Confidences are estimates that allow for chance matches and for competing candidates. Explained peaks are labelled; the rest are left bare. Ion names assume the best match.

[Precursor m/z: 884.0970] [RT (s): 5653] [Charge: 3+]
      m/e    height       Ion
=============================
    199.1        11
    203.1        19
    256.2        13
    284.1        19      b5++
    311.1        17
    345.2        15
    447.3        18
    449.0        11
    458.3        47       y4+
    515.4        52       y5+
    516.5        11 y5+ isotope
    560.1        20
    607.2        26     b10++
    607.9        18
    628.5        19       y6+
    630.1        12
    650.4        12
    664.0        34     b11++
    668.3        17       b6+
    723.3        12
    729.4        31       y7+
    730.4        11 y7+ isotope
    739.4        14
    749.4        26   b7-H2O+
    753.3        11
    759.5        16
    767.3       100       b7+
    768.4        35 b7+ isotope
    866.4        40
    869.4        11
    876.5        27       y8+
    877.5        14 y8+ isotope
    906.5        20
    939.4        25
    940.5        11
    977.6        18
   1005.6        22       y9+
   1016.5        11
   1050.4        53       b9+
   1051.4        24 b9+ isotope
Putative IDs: {"(pyro)-QGTHC(cam)TVPWYIMTSEFTLGPTIK": "99%"}
Monoisotopic mass: 2649.2607 Da
Cleavages seen: 12 of 22
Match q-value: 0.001
Observed mass: 2649.269 Da

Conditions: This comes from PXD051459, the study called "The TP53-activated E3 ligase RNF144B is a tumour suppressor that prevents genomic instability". The origin of the sample is Mus musculus. Conditions of this sample: material: oncogene-expressing (E1A, HRas G12V) mouse embryonic fibroblasts; genotype: control shRNA (Renilla); medium: DMEM with 10% FBS. Digestion enzyme: trypsin. Instrument = Orbitrap Eclipse; fragmentation = HCD. The fragment scans are low resolution (about ±0.5 m/z).